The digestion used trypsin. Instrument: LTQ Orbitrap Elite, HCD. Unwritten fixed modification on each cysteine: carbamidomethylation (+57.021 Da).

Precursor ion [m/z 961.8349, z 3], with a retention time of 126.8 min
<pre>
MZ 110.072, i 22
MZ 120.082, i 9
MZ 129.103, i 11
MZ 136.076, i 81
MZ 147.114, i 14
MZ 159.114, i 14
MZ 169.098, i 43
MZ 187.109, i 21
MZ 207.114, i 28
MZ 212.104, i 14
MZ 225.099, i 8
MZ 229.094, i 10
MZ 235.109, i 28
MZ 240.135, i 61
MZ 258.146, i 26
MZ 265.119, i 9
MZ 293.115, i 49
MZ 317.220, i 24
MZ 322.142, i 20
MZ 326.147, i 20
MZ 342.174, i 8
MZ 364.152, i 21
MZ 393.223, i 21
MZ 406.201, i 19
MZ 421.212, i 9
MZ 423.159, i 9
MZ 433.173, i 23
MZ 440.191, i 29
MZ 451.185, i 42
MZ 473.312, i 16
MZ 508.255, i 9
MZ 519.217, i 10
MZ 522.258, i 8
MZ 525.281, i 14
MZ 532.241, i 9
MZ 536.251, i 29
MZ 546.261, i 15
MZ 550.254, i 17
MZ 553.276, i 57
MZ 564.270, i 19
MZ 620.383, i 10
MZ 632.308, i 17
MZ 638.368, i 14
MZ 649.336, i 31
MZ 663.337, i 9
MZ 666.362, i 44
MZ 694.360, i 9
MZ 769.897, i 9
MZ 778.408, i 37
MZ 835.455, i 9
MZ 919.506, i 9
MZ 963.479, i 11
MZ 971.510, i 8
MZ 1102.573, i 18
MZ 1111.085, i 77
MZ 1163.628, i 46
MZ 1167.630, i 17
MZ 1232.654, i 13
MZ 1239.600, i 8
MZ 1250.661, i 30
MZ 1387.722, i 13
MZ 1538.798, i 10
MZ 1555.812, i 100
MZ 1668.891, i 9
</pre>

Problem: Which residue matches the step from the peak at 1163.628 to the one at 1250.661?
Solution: The peaks are 87.033 apart, matching serine (S) with residue mass 87.032.

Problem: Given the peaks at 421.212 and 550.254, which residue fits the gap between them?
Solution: Observed difference: 129.042. Matching residue: glutamate (E). Residue mass: 129.043.

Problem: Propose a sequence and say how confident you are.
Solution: VSAYELPNNNLIPAHSPFGNQFGVGIK
Conf.: 99%

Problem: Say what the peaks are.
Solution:
110.07: Imm-H
120.08: Imm-F
129.10: y(1)-H2O
136.08: Imm-Y
147.11: y(1)
159.11: y(3)++
169.10: b(2)-H2O
187.11: b(2)
207.11: int AY-CO
212.10: int PN
225.10: int HS
229.09: int NN
235.11: int AY
240.14: b(3)-H2O
258.15: b(3)
265.12: int YE-CO
293.12: int YE
317.22: y(3)
322.14: int SAY
326.15: int PNN
364.15: int AYE
406.20: int YEL
421.21: b(4)
440.19: int PNNN
451.19: int SAYE
473.31: y(5)
522.26: a(5)
525.28: y(10)-NH3++
532.24: b(5)-H2O
550.25: b(5)
553.28: int PNNNL
620.38: y(6)
663.34: b(6)
666.36: int PNNNLI
694.36: y(13)++
769.90: y(15)-NH3++
778.41: y(15)++
919.51: y(9)
1102.57: y(21)-NH3++
1111.09: y(21)++
1163.63: y(11)
1167.63: y(22)++
1232.65: y(12)-H2O
1250.66: y(12)
1387.72: y(13)
1555.81: y(15)
1668.89: y(16)